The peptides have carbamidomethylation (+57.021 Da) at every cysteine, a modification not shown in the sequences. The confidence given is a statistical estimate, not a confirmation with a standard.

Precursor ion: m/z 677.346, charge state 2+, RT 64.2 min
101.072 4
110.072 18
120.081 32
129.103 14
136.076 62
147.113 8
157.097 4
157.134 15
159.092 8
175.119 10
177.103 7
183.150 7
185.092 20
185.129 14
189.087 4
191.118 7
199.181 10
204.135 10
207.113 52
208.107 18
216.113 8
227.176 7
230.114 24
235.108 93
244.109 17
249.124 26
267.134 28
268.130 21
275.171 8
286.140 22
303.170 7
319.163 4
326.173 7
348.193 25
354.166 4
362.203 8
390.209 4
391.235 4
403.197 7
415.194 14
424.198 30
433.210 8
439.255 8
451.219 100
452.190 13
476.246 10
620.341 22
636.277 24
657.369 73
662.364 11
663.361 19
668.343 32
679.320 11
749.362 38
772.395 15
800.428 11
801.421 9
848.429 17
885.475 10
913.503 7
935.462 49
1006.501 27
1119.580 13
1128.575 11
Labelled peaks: y1-18 129.103, immonium Y 136.076, y1 147.113, y2 204.135, a2 207.113, b2 235.108, y3 275.171, b3 348.193, y4 362.203, y5 476.246, y6 636.277, prec-18^2 668.343, y7 749.362, y8 848.429, y9 935.462, y10 1006.501, y11 1119.580
Call: YALASVLCNSAGK
Probability correct: 99%
Competing matches: none in contention
Modifications: only the fixed ones; Elemental formula: C58H96N16O19S; Calculated mass: 1352.6758 Da; Share of listed intensity explained: 40%; Bond coverage: 11 of 12; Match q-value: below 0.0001; Observed mass: 1352.677 Da

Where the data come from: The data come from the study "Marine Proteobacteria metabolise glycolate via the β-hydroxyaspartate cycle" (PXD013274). Source organism: Paracoccus denitrificans PD1222. The sample: strain: PD1222; material: cells; time: mid-exponential phase; extract: SDS lysate, tryptic peptides (SP3). The digesting enzyme was trypsin. Note that the instrument was Q Exactive.